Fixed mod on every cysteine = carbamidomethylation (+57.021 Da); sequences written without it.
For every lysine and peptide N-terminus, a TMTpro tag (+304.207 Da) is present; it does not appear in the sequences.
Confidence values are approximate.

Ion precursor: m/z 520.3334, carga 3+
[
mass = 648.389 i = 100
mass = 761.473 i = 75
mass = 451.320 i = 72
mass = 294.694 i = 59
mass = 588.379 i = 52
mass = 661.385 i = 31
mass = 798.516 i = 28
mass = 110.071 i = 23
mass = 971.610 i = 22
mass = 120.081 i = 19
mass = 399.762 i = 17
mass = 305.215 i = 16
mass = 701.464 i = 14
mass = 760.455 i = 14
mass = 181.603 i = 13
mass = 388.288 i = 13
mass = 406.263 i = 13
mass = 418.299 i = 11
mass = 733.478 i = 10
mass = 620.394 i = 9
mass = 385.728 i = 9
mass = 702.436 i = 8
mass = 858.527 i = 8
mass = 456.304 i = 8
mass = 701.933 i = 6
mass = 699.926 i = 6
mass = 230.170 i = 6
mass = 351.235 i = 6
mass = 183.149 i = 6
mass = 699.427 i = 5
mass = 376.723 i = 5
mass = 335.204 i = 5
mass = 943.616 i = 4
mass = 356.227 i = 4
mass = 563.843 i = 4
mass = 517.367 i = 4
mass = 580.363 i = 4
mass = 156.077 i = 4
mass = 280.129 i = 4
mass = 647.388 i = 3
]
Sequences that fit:
1) TLELPLHK	almost certain, 99%
Molecular formula: C60[13C]14H125N13[15N]4O18
Monoisotopic mass: 1557.9740 Da
Error: +2.8 ppm
Organism: Mus musculus
Precursor neutral mass: 1557.978 Da
What each peak is:
[
mass = 648.389 i = 100 label = b3
mass = 761.473 i = 75 label = b4
mass = 451.320 i = 72 label = y1
mass = 294.694 i = 59 label = y2^2+
mass = 588.379 i = 52 label = y2
mass = 661.385 i = 31 label = unknown
mass = 798.516 i = 28 label = y4
mass = 110.071 i = 23 label = Imm-H
mass = 971.610 i = 22 label = b6
mass = 120.081 i = 19 label = unknown
mass = 399.762 i = 17 label = y4^2+
mass = 305.215 i = 16 label = tag ion
mass = 701.464 i = 14 label = y3
mass = 760.455 i = 14 label = unknown
mass = 181.603 i = 13 label = unknown
mass = 388.288 i = 13 label = unknown
mass = 406.263 i = 13 label = b1
mass = 418.299 i = 11 label = unknown
mass = 733.478 i = 10 label = a4
mass = 620.394 i = 9 label = a3
mass = 385.728 i = 9 label = unknown
mass = 702.436 i = 8 label = unknown
mass = 858.527 i = 8 label = b5
mass = 456.304 i = 8 label = y5^2+
mass = 701.933 i = 6 label = unknown
mass = 699.926 i = 6 label = unknown
mass = 230.170 i = 6 label = unknown
mass = 351.235 i = 6 label = y3^2+
mass = 183.149 i = 6 label = unknown
mass = 699.427 i = 5 label = unknown
mass = 376.723 i = 5 label = unknown
mass = 335.204 i = 5 label = unknown
mass = 943.616 i = 4 label = a6
mass = 356.227 i = 4 label = unknown
mass = 563.843 i = 4 label = unknown
mass = 517.367 i = 4 label = unknown
mass = 580.363 i = 4 label = unknown
mass = 156.077 i = 4 label = unknown
mass = 280.129 i = 4 label = unknown
mass = 647.388 i = 3 label = unknown
]

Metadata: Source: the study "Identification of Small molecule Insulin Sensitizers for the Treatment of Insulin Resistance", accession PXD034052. Taxonomy: Mus musculus. The digesting enzyme was trypsin. How were the spectra acquired? On Orbitrap Eclipse, using HCD.